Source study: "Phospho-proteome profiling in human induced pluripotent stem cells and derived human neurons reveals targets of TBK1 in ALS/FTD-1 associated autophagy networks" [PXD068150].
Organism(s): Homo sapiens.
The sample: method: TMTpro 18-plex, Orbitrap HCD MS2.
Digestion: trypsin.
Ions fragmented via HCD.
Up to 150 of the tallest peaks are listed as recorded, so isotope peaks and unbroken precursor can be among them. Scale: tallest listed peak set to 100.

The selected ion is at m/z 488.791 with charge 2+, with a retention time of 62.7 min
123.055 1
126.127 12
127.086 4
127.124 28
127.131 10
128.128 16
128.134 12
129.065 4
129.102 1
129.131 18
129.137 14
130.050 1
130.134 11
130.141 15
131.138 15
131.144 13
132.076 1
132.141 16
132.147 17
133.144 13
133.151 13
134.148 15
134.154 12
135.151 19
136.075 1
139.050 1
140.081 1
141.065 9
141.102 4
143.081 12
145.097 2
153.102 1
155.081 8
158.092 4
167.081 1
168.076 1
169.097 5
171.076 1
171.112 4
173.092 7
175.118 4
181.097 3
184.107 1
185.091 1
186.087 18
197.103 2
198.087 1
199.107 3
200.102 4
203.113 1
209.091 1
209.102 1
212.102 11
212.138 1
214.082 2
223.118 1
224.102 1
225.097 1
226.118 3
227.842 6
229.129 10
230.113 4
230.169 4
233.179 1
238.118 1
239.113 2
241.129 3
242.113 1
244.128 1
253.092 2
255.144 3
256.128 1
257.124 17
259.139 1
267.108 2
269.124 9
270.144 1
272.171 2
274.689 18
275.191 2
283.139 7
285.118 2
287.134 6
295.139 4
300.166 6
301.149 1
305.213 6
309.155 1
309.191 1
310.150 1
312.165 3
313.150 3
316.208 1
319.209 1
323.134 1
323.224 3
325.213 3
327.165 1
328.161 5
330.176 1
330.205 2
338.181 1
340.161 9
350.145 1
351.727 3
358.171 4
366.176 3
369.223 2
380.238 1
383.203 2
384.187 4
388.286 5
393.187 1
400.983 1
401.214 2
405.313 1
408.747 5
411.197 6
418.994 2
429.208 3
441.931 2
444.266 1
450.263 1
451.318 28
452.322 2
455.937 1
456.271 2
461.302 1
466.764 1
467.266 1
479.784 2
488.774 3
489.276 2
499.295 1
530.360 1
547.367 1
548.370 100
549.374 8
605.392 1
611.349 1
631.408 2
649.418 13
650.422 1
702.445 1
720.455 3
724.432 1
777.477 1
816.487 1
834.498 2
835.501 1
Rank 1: AAGGATPK(tmtpro) - almost certain, 99%
PTMs: a TMTpro tag on K8
Chemical formula: C36[13C]7H74N10[15N]2O13
Matched intensity: 75%
Bonds covered: 6 of 7
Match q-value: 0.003
Protein match: Histone H1.2 (H1-2, P16403)
Residues: 141-148
Organism: Homo sapiens
Observed mass: 975.567 Da
What each peak is: 451.318 is y1, 548.370 is y2, 649.418 is y3, 720.455 is y4, 777.477 is y5, 834.498 is y6, 143.081 is b2, 200.102 is b3, 257.124 is b4, 328.161 is b5, 429.208 is b6, 530.360 is y2-H2O, 631.408 is y3-H2O, 702.445 is y4-H2O, 351.727 is y4-H2O^2+, 380.238 is y5-H2O^2+, 816.487 is y6-H2O, 408.747 is y6-H2O^2+, 444.266 is y7-H2O^2+, 239.113 is b4-H2O, 310.150 is b5-H2O, 411.197 is b6-H2O, 229.129 is a4, 300.166 is a5, 401.214 is a6, 479.784 is precursor-H2O^2+, 129.065 is internal AG, 145.097 is internal AT-CO, 155.081 is internal AT-H2O, 171.112 is internal TP-CO, 173.092 is internal AT, 181.097 is internal TP-H2O, 186.087 is internal AGG, 199.107 is internal TP, 212.102 is internal GAT-H2O, 230.113 is internal GAT, 270.144 is internal ATP, 287.134 is internal GGAT, 327.165 is internal GATP, 305.213 is intact tag, 126.127 is reporter, 127.124 is reporter, 127.131 is reporter, 128.128 is reporter, 128.134 is reporter, 129.131 is reporter, 129.137 is reporter, 130.134 is reporter, 130.141 is reporter, 131.138 is reporter, 131.144 is reporter, 132.141 is reporter, 132.147 is reporter, 133.144 is reporter, 133.151 is reporter, 134.148 is reporter, 134.154 is reporter, 135.151 is reporter, 452.322 is y1 isotope, 549.374 is y2 isotope, 650.422 is y3 isotope, 835.501 is y6 isotope